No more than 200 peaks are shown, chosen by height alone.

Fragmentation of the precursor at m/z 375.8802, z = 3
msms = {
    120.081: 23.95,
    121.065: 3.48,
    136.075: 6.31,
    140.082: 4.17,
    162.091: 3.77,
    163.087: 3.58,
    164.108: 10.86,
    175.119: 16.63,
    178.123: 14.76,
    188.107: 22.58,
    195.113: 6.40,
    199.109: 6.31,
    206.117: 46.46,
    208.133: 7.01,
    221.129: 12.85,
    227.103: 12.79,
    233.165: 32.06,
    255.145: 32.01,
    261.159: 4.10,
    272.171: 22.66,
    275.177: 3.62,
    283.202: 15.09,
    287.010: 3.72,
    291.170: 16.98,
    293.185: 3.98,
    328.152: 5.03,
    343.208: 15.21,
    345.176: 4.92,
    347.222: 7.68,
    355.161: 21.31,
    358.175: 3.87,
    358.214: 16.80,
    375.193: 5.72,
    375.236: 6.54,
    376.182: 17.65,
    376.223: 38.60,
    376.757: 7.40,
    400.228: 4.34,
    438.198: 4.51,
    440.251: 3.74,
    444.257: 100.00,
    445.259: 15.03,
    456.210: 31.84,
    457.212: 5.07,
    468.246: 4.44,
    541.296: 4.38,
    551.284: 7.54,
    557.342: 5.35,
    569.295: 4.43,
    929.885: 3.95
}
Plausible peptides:
1. TPEQLITAPR | almost certain, 99%
Modified residues: none | Calculated monoisotopic mass: 1124.6190 Da | Intensity explained: 46% | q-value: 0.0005 | Peptide ends: one end was not made by the enzyme | Residues whose order the peaks leave open: T1-P2
Ion assignments: 175.119 is y1, 199.109 is b2, 227.103 is PE internal, 255.145 is y2-NH3, 272.171 is y2, 328.152 is b3, 343.208 is y3, 355.161 is PEQ internal, 438.198 is b4-H2O, 444.257 is y4, 445.259 is y4 isotope, 456.210 is b4, 457.212 is b4 isotope, 468.246 is PEQL internal, 541.296 is a5, 551.284 is b5-H2O, 557.342 is y5, 569.295 is b5

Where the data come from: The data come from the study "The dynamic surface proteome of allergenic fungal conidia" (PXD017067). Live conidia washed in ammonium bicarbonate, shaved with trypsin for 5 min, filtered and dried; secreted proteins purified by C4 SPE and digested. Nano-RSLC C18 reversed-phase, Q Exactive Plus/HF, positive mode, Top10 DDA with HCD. Digestion of the proteins employed trypsin.